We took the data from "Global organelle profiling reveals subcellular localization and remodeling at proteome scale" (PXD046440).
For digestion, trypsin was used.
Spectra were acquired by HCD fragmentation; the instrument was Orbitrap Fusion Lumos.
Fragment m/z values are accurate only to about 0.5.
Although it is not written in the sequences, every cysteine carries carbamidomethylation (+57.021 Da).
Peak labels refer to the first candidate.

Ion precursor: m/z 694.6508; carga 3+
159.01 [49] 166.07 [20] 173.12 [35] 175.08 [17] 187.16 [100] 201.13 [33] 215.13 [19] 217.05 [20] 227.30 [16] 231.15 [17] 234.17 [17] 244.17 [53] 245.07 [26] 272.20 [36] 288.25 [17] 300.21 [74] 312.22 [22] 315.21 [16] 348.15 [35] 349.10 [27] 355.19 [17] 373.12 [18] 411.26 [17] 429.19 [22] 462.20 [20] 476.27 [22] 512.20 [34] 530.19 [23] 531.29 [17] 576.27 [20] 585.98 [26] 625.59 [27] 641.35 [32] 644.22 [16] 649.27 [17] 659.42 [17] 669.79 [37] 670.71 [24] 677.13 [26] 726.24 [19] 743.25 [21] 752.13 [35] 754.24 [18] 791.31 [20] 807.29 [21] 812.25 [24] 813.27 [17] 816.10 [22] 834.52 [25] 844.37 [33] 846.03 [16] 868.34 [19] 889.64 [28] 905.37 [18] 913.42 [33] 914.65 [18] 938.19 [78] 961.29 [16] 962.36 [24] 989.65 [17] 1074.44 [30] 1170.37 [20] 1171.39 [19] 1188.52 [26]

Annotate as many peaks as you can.
ion	m/z
immonium W	159.01
a2	187.16
b2	215.13
y2	244.17
y3-H2O	355.19
y3	373.12
b9-H2O^2	576.27
y9^2	585.98
y5	649.27
b6	726.24
y6	812.25
y7	913.42
y9	1170.37
y9 13C	1171.39

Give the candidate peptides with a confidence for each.
#1 DVCIHTWPCTYYLEPK (confident, 99%)

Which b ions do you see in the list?
b2 and b6.

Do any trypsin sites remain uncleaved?
Missed cleavages: none.

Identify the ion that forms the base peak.
Assignment for m/z 187.16: a2, i.e. the first 2 residues (DV), charge 1+, minus CO.

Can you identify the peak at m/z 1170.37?
For m/z 1170.37, the assignment is y9: the last 9 residues (PCTYYLEPK), charge 1+.